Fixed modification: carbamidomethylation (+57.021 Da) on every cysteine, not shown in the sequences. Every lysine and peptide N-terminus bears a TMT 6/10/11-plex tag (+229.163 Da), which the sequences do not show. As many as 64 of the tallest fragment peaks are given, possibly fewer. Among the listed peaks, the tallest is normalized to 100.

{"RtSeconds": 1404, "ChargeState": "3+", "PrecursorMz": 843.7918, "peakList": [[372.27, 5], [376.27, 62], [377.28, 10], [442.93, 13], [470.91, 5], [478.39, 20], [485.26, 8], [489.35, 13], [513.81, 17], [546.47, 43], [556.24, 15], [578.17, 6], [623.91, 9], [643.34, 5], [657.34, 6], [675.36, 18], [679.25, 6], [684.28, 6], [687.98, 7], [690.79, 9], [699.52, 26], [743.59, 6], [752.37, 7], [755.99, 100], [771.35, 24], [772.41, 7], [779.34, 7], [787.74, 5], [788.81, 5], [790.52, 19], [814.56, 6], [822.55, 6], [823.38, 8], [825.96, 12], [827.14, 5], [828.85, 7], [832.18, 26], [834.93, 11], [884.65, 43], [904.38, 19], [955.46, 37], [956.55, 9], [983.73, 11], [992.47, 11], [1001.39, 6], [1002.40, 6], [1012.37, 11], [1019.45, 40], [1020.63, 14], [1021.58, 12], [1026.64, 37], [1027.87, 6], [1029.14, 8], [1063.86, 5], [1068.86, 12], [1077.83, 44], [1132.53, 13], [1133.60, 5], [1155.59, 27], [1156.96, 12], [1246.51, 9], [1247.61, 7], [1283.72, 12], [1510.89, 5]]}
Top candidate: AALASQIAAEQNLDNDEGLK [secure, 99%]
Formula: C102[13C]8H183N27[15N]2O38 | Theoretical neutral mass: 2528.3488 Da | Mass error: +1.9 ppm | Order taken from the database: A1-A2
Peak identities: [(372.27, "b2"), (376.27, "y1"), (377.28, "y1 iso1"), (442.93, "b7^2"), (478.39, "b8^2"), (485.26, "b3"), (489.35, "y2"), (513.81, "b9^2"), (546.47, "y3"), (556.24, "b4"), (578.17, "b10^2"), (623.91, "y9^2"), (643.34, "b5"), (657.34, "y4-18"), (675.36, "y4"), (687.98, "y10^2"), (699.52, "b12^2"), (752.37, "y11^2"), (755.99, "b13^2"), (771.35, "b6"), (787.74, "y12^2"), (790.52, "y5"), (814.56, "y13-18^2"), (823.38, "y13^2"), (884.65, "b7"), (904.38, "y6"), (955.46, "b8"), (956.55, "b8 iso1"), (992.47, "b17^2"), (1001.39, "y7-18"), (1002.40, "y7-17"), (1019.45, "y7"), (1020.63, "y7 iso1"), (1026.64, "b9"), (1077.83, "b19^2"), (1132.53, "y8"), (1133.60, "y8 iso1"), (1155.59, "b10"), (1246.51, "y9"), (1247.61, "y9 iso1"), (1283.72, "b11"), (1510.89, "b13")]

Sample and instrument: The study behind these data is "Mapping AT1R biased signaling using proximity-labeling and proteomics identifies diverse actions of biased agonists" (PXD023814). organism=Homo sapiens. Sample details: material: cells (streptavidin-enriched proximity-labeled proteins); genotype: doxycycline-inducible AT1R-APEX overexpression; extract: biotin-streptavidin enrichment; method: TMT multiplexed labeling, Orbitrap. Peptides were generated by digestion with trypsin. Tandem mass spectra were obtained by CID. Fragments were measured at unit resolution, so match them within 0.5 m/z.